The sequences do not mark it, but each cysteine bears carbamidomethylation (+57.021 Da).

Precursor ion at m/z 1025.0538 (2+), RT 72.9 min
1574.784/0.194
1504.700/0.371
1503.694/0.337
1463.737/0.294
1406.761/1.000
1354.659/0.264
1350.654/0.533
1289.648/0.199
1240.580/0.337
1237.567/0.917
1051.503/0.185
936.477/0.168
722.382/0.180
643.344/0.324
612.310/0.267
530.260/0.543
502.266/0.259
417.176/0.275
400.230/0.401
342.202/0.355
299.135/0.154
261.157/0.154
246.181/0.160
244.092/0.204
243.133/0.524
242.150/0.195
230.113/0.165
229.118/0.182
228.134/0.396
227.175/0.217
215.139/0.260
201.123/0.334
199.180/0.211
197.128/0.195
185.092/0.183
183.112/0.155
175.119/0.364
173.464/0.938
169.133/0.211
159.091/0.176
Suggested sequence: DPFGLIPVALGHEGTGEIVK - uncertain
Interpreted peaks: 1406.761 [y14]; 530.260 [b5]; 342.202 [int. EIV]; 643.344 [b6]; 417.176 [b4]; 502.266 [a5]; 242.150 [int. ALG]; 185.092 [a2]; 722.382 [b7-H2O]; 246.181 [y2]

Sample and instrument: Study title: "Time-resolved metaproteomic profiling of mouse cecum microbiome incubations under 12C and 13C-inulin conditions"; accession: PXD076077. Proteolysis: trypsin. The peptide ions were fragmented by HCD; the mass spectrometer was Orbitrap Fusion.